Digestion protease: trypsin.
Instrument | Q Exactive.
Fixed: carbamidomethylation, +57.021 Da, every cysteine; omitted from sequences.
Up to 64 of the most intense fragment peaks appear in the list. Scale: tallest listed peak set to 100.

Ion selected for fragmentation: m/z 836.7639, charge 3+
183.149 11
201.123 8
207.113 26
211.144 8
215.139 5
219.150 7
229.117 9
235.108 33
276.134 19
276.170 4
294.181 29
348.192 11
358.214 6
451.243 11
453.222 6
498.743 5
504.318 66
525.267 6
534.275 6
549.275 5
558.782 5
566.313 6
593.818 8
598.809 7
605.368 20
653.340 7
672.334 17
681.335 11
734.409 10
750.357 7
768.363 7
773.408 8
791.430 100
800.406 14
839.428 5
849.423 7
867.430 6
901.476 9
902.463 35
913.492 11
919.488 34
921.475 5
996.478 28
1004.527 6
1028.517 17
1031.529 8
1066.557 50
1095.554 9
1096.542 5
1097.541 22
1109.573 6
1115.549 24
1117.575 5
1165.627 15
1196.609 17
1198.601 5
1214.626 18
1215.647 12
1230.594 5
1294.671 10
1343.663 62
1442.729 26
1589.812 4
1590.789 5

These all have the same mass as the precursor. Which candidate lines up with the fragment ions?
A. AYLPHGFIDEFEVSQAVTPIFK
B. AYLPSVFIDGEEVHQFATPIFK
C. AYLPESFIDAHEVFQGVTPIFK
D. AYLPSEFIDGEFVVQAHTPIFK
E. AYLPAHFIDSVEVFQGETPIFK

The answer is AYLPAHFIDSVEVFQGETPIFK, option E. Count of matched b and y ions: 5 for A, 5 for B, 6 for C, 6 for D and 21 for E.

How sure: confident
Fragment assignments: int LP-CO 183.149, int ID-CO 201.123, a2 207.113, int LP 211.144, int ID 229.117, b2 235.108, int FQ 276.134, y2-H2O 276.170, y2 294.181, b3 348.192, int PIF 358.214, y8-H2O++ 451.243, int PAHF 453.222, y4 504.318, y9-NH3++ 525.267, b10-H2O++ 549.275, b11-H2O++ 598.809, y5 605.368, b6 653.340, b12++ 672.334, int PAHFID 681.335, y6 734.409, y7 791.430, b7 800.406, y8-H2O 901.476, y8-NH3 902.463, b8 913.492, y8 919.488, b9 1028.517, y9 1066.557, b10-H2O 1097.541, b10 1115.549, y10 1165.627, b11-H2O 1196.609, b11 1214.626, y11 1294.671, b12 1343.663, b13 1442.729, b14 1589.812